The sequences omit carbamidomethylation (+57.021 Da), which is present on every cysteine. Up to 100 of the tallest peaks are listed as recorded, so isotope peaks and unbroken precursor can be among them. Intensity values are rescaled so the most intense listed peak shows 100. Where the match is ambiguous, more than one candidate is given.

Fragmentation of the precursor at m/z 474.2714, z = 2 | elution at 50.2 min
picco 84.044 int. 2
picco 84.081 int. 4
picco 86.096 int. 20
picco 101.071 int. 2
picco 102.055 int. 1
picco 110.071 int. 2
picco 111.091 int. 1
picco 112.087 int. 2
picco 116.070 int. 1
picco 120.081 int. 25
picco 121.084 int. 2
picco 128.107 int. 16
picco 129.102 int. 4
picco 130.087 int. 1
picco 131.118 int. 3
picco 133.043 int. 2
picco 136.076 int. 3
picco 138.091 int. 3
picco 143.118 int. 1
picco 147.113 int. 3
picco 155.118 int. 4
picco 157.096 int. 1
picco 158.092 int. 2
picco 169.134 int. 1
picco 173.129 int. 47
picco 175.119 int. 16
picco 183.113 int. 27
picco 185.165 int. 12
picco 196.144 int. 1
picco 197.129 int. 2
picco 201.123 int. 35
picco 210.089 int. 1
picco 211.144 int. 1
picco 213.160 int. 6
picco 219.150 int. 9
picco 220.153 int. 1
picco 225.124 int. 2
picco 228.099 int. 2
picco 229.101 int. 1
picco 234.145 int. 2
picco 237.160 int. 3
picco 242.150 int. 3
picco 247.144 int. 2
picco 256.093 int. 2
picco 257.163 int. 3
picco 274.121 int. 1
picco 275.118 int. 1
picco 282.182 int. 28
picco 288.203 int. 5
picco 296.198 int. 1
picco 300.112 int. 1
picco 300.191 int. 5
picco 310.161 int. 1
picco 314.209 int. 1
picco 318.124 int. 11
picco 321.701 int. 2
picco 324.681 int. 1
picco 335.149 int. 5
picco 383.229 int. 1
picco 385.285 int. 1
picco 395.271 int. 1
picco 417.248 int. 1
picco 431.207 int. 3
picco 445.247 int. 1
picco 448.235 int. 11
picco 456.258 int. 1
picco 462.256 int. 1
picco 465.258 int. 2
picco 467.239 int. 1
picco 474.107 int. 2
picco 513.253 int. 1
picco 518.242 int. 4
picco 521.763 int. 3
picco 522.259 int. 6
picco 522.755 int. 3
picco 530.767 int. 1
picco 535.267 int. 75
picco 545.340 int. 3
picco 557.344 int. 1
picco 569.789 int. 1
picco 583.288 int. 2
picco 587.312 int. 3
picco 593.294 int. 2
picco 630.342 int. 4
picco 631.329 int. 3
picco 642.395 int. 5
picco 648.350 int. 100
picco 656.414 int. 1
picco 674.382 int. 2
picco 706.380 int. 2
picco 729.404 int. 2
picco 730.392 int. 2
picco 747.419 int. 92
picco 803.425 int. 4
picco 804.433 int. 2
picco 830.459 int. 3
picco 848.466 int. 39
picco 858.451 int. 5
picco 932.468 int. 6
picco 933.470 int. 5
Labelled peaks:
648.350	y5
747.419	y6
535.267	y4
173.129	a2
848.466	y7
201.123	b2
282.182	b3-H2O
183.113	b2-H2O
86.096	imm L/I
175.119	y1
185.165	internal VL-CO
318.124	y2-NH3
448.235	y3
213.160	internal VL
335.149	y2
300.191	b3
630.342	y5-H2O
518.242	y4-NH3
631.329	y5-NH3
431.207	y3-NH3
830.459	y7-H2O
133.043	imm C(cam)
729.404	y6-H2O
158.092	y1-NH3
730.392	y6-NH3
112.087	imm R-NH3
296.198	internal TVL-H2O
274.121	internal LC
324.681	y5 2+
314.209	internal TVL
Assignment: VTVLSLCR
ID confidence: secure
Formula: C40H74N12O12S
Precursor error: +1.3 ppm
Share of listed intensity explained: 74%
Bonds covered: 7 of 7
Protein match: Transketolase (TGME49_318310, S8F9G6)
Taxon: Toxoplasma gondii
Residues the ladder does not order: none

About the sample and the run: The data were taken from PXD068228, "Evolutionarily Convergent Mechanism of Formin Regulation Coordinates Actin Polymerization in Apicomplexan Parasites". The sample analysed here came from Toxoplasma gondii ME49. Sample details: strain: ME49; extract: in-gel tryptic digest. Protein cleavage by trypsin. The instrument in this experiment was Orbitrap Eclipse.